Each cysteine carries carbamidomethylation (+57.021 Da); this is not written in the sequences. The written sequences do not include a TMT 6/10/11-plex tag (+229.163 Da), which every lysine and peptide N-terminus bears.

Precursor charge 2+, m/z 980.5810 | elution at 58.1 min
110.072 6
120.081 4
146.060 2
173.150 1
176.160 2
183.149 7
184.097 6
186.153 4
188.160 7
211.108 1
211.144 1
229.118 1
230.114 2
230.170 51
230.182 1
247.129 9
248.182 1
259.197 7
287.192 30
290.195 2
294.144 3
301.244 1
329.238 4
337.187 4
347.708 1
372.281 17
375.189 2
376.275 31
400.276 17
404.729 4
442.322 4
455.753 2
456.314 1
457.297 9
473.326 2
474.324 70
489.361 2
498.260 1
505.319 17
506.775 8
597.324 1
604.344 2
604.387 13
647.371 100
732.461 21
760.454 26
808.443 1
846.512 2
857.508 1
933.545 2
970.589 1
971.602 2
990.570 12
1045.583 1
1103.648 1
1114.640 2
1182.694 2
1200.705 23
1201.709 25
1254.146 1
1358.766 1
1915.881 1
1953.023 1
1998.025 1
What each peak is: 647.371 is b4 | 230.170 is cleaved tag | 376.275 is y1 | 287.192 is b1 | 760.454 is b5 | 1201.709 is y9 M+1 | 1200.705 is y9 | 732.461 is a5 | 505.319 is y2 | 400.276 is b2 | 372.281 is a2 | 604.387 is y3 | 990.570 is y7 | 457.297 is b3 | 183.149 is int. IP-CO | 259.197 is a1 | 846.512 is y5 | 933.545 is y6 | 1182.694 is y9-H2O | 1114.640 is b9 | 857.508 is b6 | 597.324 is int. PIGSLE | 970.589 is b7 | 1103.648 is y8 | 211.108 is int. EV-H2O | 211.144 is int. IP | 229.118 is int. EV
Peptide call: GIGW(kyn)IPIGSLEVEK [0.90]
Mods: oxidation to kynurenine on W4; Formula: C85[13C]8H152N18[15N]2O25; Monoisotopic mass: 1959.1447 Da; Precursor error: +1.4 ppm; Explained intensity: 71%; Bonds covered: 12 of 13; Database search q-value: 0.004; Precursor neutral mass: 1959.147 Da

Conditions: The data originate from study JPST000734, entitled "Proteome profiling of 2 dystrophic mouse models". Sample from Mus musculus. Experimental condition: strain: C57BL/6 background; material: tibialis anterior muscle; health: mixed: healthy and Duchenne muscular dystrophy models; multiplexed genotypes: wild type, mdx, mdx52 (3 mice each); fraction: IEF fraction 66. Peptides were produced with trypsin as the protease. How were the spectra acquired? On Q Exactive, using HCD.